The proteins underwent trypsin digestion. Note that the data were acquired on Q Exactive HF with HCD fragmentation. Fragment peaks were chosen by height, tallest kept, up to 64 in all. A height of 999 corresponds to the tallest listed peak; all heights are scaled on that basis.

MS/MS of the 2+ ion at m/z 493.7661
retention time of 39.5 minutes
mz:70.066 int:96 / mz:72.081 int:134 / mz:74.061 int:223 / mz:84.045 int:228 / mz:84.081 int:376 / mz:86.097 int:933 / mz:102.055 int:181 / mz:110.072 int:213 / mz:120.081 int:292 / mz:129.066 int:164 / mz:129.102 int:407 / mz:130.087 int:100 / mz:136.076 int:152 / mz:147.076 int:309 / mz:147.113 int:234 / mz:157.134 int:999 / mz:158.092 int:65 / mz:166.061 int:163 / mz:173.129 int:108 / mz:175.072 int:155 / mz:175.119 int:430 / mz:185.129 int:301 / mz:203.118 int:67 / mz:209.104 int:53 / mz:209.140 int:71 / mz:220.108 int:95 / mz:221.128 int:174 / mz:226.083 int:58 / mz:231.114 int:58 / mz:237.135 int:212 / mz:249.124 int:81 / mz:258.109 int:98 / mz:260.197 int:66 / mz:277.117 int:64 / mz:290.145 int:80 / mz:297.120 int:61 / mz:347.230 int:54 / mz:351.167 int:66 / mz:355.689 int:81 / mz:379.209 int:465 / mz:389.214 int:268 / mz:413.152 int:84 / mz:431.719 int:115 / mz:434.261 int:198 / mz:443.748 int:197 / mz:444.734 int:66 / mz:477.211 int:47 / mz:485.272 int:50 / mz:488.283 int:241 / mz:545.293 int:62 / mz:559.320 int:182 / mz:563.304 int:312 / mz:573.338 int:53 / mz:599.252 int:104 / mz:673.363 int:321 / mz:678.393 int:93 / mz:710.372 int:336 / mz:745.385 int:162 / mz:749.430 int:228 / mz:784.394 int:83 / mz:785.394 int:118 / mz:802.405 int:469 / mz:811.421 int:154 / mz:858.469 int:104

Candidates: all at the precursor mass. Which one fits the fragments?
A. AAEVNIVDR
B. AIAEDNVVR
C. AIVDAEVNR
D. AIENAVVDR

Answer: D

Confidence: 99%
Identified fragments: 72.08 imm(V), 84.05 imm(E-18), 86.10 imm(L/I), 102.06 imm(E), 157.13 a2, 158.09 y1-17, 175.12 y1, 185.13 b2, 290.15 y2, 389.21 y3, 488.28 y4, 559.32 y5, 673.36 y6, 784.39 y7-18, 802.41 y7
Likely interfering peptide: SSTFESSIK (2+), giving 147.11 y1, 175.07 b2, 260.20 y2, 347.23 y3, 434.26 y4, 563.30 y5, 710.37 y6, 811.42 y7